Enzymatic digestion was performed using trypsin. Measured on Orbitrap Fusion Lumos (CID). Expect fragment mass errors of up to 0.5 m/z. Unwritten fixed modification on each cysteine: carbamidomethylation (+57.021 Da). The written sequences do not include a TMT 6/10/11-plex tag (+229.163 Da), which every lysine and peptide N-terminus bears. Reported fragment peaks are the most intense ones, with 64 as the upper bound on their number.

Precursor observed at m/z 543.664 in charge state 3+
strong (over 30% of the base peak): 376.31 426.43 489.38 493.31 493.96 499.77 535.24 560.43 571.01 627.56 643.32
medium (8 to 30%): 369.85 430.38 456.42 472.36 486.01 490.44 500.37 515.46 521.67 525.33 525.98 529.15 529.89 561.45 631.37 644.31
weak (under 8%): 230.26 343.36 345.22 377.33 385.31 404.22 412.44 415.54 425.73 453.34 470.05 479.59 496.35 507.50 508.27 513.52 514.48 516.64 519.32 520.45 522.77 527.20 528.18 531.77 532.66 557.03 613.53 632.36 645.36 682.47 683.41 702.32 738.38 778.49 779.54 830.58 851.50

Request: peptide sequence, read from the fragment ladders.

Precursor neutral mass is 1627.970 Da (m/z 543.664, charge state 3+).

y series, read from the C-terminus, starting from water plus a proton (19.018):
y1 376.31: +357.29 = K(+229.16)
y2 489.38: +113.07 = L/I
y3 560.43: +71.05 = A
y4 631.37: +70.94 = A
y5 778.49: +147.12 = F
From the final y ion to the full peptide (MH+): 850.49 = a gap of unknown composition

b series, N-terminal residue first, counted from a proton (1.007):
b2 496.35: +495.34 = a gap consistent with E + H, after taking off the terminal +229.16
b4 738.38: +242.03 = a gap consistent with E + L/I, or N + Q
b5 851.50: +113.12 = L/I

Sequence with mass gaps: (495.34 Da)(242.03 Da)LFAALK. Leu and Ile weigh the same, so both are written L.

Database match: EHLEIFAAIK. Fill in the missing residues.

(tmt)-EH accounts for the 495.34 gap (calc. 495.264).
LE accounts for the 242.03 gap (calc. 242.127).
The peptide's calculated mass is 1627.970 Da.

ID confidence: secure
What each peak is:
mz,ion
369.85,b4^2+
376.31,y1
377.33,y1 isotope
426.43,b5^2+
472.36,y2-NH3
489.38,y2
490.44,y2 isotope
496.35,b2
499.77,b6^2+
535.24,b7^2+
560.43,y3
561.45,y3 isotope
571.01,b8^2+
627.56,b9^2+
631.37,y4
632.36,y4 isotope
738.38,b4
778.49,y5
779.54,y5 isotope
851.50,b5